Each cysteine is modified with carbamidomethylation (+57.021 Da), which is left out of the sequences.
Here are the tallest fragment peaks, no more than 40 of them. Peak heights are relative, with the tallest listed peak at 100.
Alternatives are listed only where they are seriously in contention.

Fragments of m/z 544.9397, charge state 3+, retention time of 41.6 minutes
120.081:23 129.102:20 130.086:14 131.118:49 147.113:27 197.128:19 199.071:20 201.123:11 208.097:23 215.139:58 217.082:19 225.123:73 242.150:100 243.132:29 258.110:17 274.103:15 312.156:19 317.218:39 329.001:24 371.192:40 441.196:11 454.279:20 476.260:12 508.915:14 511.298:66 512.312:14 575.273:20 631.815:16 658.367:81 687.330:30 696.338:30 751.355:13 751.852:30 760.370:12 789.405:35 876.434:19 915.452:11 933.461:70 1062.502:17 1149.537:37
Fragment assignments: 147.113 y1 +K, 317.218 y3 +GL, 454.279 y4 +H, 511.298 y5 +G, 658.367 y6 +F, 789.405 y7 +M, 876.434 y8 +S, 933.461 y9 +G, 1062.502 y10 +E, 1149.537 y11 +S, 575.273 y11++, 631.815 y12++ +L, 696.338 y13++ +Q(+0.98), 760.370 y14++ +Q, 242.150 b2 +IQ, 371.192 b3 +Q(+0.98), 129.102 y1-H2O, 130.086 y1-NH3, 915.452 y9-H2O, 687.330 y13-H2O++, 751.355 y14-H2O++, 751.852 y14-NH3++, 225.123 b2-NH3, 199.071 int SE-H2O, 201.123 int LS, 215.139 int Q(+0.98)L-CO, 217.082 int SE, 243.132 int Q(+0.98)L, 258.110 int QQ(+0.98), 274.103 int SEG, 120.081 imm. F
Peptide call: IQQ(+0.98)LSEGSMFGHGLK
Match probability: 99%
PTMs: deamidation on Q3 | Elemental formula: C71H113N19O23S | Precursor error: -0.3 ppm | Bonds covered: 13 of 14 | Protein match: Transmembrane and coiled-coil domains protein 2 (TMCC2, O75069) | Protein's organism: Homo sapiens | Residues whose order the peaks leave open: G13-L14

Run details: The sample was obtained from Homo sapiens. enzyme=trypsin. Fragmentation = HCD.